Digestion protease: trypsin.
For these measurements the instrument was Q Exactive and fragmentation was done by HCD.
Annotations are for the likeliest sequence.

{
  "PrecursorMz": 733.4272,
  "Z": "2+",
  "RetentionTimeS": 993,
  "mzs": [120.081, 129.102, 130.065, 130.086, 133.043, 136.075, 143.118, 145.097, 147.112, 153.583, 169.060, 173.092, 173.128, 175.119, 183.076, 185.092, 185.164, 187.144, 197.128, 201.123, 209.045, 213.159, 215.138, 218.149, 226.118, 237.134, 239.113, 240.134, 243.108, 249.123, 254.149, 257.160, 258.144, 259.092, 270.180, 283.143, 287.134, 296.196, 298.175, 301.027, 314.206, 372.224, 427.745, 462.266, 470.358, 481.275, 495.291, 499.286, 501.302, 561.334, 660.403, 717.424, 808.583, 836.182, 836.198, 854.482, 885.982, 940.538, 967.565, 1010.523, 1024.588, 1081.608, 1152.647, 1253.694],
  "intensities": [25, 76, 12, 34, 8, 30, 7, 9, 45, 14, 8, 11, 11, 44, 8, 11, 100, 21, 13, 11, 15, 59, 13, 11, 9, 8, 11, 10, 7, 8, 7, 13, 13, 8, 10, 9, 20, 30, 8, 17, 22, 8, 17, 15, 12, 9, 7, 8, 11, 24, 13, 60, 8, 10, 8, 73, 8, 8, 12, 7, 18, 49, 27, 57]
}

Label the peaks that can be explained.
175.119,y1
462.266,y4
561.334,y5
660.403,y6
717.424,y7
854.482,y8
427.745,y8²⁺
967.565,y9
1024.588,y10
1081.608,y11
1152.647,y12
1253.694,y13
213.159,b2
314.206,b3
499.286,b6
257.160,y2-NH3
296.196,b3-H2O
481.275,b6-H2O
185.164,a2
145.097,TA-CO internal
173.092,TA internal
173.128,VT-CO internal
187.144,IT-CO internal
197.128,IT-H2O internal
201.123,VT internal
215.138,IT internal
287.134,TAGG internal

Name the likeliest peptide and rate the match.
VITAGGIHGVVTSVR
Probability: 99%

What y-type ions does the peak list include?
y1, y4, y5, y6, y7, y8, y9, y10, y11, y12 and y13.